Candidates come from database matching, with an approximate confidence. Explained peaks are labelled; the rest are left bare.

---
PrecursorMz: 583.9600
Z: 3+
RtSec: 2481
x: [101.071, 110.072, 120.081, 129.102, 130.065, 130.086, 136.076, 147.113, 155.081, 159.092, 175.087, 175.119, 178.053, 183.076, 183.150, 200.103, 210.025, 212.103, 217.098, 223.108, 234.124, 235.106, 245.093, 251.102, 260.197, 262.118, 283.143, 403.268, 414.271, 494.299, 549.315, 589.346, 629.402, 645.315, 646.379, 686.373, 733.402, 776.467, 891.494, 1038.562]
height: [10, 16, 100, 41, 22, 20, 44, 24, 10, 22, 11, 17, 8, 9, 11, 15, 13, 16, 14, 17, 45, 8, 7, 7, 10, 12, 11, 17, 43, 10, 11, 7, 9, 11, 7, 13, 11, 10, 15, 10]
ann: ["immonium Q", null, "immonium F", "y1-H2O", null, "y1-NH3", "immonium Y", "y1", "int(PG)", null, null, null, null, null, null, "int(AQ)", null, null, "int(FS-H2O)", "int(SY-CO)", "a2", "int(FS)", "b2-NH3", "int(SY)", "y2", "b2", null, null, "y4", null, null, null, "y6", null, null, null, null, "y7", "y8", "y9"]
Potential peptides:
1) NFAQSYFDFSKPGIK isolated at M+1 90%
Monoisotopic mass: 1747.8570 Da | Bonds covered: 8 of 14 | From protein: Spermatogenesis-associated protein 32 (SPATA32, Q96LK8) | Residues: 316-330 | Species: Homo sapiens

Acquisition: Biological source: Homo sapiens. The proteins were cleaved with trypsin. Fragmentation method: HCD.